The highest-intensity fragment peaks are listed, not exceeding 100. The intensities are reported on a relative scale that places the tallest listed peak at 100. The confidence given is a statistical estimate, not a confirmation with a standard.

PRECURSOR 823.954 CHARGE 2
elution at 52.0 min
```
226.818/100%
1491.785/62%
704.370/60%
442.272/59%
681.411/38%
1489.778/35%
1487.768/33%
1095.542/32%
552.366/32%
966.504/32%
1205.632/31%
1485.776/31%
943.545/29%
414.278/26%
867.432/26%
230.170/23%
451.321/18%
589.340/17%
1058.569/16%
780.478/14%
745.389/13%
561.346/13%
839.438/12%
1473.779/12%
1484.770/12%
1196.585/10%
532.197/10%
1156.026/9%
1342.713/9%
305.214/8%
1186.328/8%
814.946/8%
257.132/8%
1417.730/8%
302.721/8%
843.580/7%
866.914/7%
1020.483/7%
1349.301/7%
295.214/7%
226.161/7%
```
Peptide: [+304.2071]-HFDYVETK[+304.2071] [high]
Share of listed intensity explained: 53%
Order taken from the database: none
Peak labels: 305.214 cleaved tag, 414.278 a1, 442.272 b1, 451.321 y1, 552.366 y2, 561.346 a2, 589.340 b2, 681.411 y3, 704.370 b3, 780.478 y4, 814.946 precursor-H2O++, 839.438 a4, 867.432 b4, 943.545 y5, 966.504 b5, 1058.569 y6, 1095.542 b6, 1196.585 b7, 1205.632 y7

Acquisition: enzyme=trypsin. Source instrument: Orbitrap Fusion Lumos.